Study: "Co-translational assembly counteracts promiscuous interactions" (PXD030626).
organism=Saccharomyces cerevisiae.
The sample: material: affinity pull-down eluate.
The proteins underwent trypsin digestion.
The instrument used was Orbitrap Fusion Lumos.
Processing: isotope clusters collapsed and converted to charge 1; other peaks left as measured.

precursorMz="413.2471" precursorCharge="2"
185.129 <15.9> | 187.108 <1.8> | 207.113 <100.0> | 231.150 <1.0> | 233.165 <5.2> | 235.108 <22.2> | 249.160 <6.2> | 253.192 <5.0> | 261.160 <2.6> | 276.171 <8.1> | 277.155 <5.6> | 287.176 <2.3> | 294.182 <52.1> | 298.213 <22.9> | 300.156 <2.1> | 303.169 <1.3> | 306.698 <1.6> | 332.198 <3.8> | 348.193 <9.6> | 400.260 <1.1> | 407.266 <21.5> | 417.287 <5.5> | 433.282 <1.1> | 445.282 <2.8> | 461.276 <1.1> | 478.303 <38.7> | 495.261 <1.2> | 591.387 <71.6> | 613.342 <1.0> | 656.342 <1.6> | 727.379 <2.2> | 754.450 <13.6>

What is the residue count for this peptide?
Length: 7 residues.

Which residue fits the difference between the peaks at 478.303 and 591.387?
That is a gap of 113.084, so it matches leucine or isoleucine (L/I) (residue mass 113.084).

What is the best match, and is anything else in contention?
AYLALFK 99%

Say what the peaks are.
185.129 (internal LA) | 207.113 (a2) | 233.165 (internal LF-28) | 235.108 (b2) | 261.160 (internal LF) | 276.171 (y2-18) | 277.155 (y2-17) | 294.182 (y2) | 298.213 (internal LAL) | 332.198 (internal ALF) | 348.193 (b3) | 407.266 (y3) | 445.282 (internal LALF) | 461.276 (y4-17) | 478.303 (y4) | 591.387 (y5) | 754.450 (y6)

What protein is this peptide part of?
eIF-2-alpha kinase activator GCN1 (GCN1, P33892), residues 2578 to 2584.

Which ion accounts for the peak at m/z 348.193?
For m/z 348.193, the assignment is b3: the first 3 residues (AYL), charge 1+.

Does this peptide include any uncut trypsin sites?
No site was missed.

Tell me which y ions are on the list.
y2, y3, y4, y5 and y6.